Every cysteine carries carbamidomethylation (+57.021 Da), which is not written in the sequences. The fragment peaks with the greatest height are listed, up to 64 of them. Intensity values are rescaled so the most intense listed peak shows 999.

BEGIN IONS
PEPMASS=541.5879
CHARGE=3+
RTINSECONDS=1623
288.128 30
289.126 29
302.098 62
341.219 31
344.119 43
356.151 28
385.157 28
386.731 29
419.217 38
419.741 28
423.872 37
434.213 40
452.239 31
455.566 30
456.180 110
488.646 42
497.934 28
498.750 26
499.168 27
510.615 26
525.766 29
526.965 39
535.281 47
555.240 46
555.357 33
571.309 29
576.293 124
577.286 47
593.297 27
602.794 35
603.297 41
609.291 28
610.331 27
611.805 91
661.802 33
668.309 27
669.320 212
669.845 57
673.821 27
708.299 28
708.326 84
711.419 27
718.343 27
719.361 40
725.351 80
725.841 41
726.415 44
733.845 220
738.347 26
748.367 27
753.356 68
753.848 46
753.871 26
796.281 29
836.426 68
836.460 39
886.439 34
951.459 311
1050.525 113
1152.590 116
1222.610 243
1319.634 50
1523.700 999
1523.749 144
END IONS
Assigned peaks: y13 (1523.700), y7 (951.459), y10 (1222.610), y12 2+ (733.845), y11 2+ (669.320), y9 2+ (576.293), y8 (1050.525), y10 2+ (611.805), y5 (708.326), y13-H2O 2+ (753.356), y6 (836.426), y11-H2O (1319.634), y4 (577.286), y13-NH3 2+ (753.848), y10-NH3 2+ (603.297), y10-H2O 2+ (602.794), y8 2+ (525.766)
Proposed peptide: VGEDATVDKMCLER
Probability correct: 99%
PTMs: only the fixed ones
Chemical formula: C65H111N19O25S2
Precursor error: -1.3 ppm
Explained intensity: 60%
Stretches of unproven order: C11-R14

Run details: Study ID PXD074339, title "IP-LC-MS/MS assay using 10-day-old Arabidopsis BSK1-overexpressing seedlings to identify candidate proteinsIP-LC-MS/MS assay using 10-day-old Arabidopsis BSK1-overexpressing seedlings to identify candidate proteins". The analysed material came from Arabidopsis thaliana. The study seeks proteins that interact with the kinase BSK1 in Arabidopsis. Recorded for this sample: material: seedlings; time: 10 days; extract: anti-GFP immunoprecipitation. Enzyme: trypsin. These are CID spectra acquired on timsTOF Pro.